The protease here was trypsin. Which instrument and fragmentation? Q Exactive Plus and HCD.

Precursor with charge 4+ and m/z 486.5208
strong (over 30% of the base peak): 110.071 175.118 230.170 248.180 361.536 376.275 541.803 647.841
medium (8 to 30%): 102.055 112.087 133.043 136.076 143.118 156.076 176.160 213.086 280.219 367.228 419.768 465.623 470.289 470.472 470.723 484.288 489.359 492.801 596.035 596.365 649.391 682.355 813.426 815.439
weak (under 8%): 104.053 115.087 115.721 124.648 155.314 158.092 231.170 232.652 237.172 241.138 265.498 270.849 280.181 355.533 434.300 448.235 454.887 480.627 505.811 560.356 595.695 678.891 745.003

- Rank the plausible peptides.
  1) [TMT6plex]-HNK[TMT6plex]EDPDC[Carbamidomethyl]IK[TMT6plex] | secure

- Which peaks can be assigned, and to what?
  102.055  immonium E
110.071  immonium H
133.043  immonium C(cam)
213.086  internal DP
230.170  tag ion
241.138  b2++
280.181  b3+++
361.536  b5+++
367.228  b1+
376.275  y1+
419.768  b3++
484.288  b4++
489.359  y2+
541.803  b5++
647.841  b7++
649.391  y3+

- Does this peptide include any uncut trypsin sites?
  Cleavage did not occur after K3; the total is 1.

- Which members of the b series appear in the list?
  b1, b2, b3, b4, b5 and b7.

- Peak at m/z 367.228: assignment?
  Ion: b1+. m/z: 367.228. Corresponds to the first residue (H), charge 1+.